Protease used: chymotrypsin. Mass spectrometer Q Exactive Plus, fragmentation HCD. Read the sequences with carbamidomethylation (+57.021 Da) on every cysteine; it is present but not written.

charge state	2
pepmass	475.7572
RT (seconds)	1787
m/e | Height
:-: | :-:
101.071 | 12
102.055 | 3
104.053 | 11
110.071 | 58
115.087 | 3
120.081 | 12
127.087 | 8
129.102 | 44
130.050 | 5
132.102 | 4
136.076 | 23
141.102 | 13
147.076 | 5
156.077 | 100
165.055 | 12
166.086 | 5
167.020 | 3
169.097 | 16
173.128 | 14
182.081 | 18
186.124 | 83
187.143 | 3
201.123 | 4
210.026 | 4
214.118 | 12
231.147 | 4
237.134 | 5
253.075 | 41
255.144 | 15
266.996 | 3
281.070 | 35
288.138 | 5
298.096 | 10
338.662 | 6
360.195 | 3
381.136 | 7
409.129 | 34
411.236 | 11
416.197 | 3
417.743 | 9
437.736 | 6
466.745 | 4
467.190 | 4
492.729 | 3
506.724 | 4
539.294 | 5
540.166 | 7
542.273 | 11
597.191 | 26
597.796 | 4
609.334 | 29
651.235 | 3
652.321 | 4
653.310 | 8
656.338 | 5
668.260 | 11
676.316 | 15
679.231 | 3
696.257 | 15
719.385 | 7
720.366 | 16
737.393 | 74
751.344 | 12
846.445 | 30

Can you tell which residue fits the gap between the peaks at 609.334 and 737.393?
Gap: 128.059 | Match: glutamine (Q) | Residue mass: 128.059

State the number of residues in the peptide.
Number of residues: 8.

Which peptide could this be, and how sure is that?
{"NVQGRTLY": "secure, 99%"}

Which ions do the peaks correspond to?
a2 at 186.124, y6 at 737.393, y5 at 609.334, Y immonium at 136.076, y1 at 182.081, y6-NH3 at 720.366, b2 at 214.118, Q immonium at 101.071, y6-H2O at 719.385, y6-H2O(2+) at 360.195

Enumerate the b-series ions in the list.
b2.